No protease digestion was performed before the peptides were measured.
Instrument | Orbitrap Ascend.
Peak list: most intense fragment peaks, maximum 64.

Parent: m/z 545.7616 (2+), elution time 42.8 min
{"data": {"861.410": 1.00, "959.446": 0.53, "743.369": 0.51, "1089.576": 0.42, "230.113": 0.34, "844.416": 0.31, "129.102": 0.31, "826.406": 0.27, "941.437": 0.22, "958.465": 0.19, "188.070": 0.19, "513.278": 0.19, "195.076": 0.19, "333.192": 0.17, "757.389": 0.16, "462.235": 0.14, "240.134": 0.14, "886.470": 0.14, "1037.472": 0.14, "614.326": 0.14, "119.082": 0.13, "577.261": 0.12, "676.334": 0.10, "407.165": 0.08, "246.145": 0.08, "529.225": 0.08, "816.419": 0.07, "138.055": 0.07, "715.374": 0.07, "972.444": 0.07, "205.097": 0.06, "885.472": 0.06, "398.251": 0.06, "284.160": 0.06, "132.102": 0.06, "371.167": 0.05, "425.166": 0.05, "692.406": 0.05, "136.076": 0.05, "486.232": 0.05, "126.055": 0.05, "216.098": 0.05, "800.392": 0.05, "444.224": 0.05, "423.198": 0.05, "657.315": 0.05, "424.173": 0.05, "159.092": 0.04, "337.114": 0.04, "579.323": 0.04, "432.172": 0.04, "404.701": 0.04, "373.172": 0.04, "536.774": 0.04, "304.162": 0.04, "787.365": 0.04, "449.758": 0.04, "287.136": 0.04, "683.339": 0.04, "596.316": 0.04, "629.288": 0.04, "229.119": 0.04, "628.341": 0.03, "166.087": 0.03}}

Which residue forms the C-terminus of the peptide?
It is tryptophan (W).

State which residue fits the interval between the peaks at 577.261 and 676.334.
That is a gap of 99.073, so it matches valine (V) (residue mass 99.068).

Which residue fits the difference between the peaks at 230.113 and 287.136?
Gap of 57.023 observed, consistent with residue mass 57.021 for glycine (G).

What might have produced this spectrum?
TQGQVDEKW
Conf.: very strong, 99%
Other possibilities: none in contention

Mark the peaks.
159.092  imm. W
205.097  y1
230.113  b2
287.136  b3
333.192  y2
373.172  int. DEK
444.224  y3-H2O
462.235  y3
486.232  y8-H2O^2
577.261  y4
629.288  b6
676.334  y5
787.365  y6-NH3
861.410  y7
972.444  y8-NH3

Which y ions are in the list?
y1, y2, y3, y4, y5 and y7.

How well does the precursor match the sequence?
m/z calculated: 545.7618. Resulting error: -0.4 ppm.

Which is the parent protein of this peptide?
Serine/threonine-protein kinase SMG1 (SMG1, Q96Q15), residues 1471 to 1479.